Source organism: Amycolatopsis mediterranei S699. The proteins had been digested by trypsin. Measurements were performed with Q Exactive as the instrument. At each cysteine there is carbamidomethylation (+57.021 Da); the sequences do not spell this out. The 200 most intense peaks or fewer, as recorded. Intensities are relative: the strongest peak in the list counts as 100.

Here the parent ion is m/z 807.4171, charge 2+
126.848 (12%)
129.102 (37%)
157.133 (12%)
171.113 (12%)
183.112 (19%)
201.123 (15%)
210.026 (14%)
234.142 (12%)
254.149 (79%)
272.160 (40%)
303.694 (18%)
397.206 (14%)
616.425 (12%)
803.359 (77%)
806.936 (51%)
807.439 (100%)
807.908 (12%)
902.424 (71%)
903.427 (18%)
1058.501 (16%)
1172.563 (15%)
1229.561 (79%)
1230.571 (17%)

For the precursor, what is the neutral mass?
1612.820 Da, obtained as 2 × (m/z − 1.00728).

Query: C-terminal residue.
Lysine, symbol K.

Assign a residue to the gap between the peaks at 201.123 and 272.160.
The interval measures 71.037 and matches alanine (A), residue mass 71.037.

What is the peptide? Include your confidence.
ISALGNGVVGYADYSK
Certainty: 90%
Other possibilities: none

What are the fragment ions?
{"129.102": "y1-H2O", "171.113": "int(LG)", "183.112": "b2-H2O", "201.123": "b2", "234.142": "y2", "254.149": "b3-H2O", "272.160": "b3", "397.206": "y3", "803.359": "y7", "902.424": "y8", "903.427": "y8 iso1", "1058.501": "y10", "1172.563": "y11", "1229.561": "y12", "1230.571": "y12 iso1"}

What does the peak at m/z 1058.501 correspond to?
For m/z 1058.501, the assignment is y10: the last 10 residues (GVVGYADYSK), charge 1+.

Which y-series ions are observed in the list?
y2, y3, y7, y8, y10, y11 and y12.

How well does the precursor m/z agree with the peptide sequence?
The error is +6.2 ppm, given a calculated m/z of 807.4121.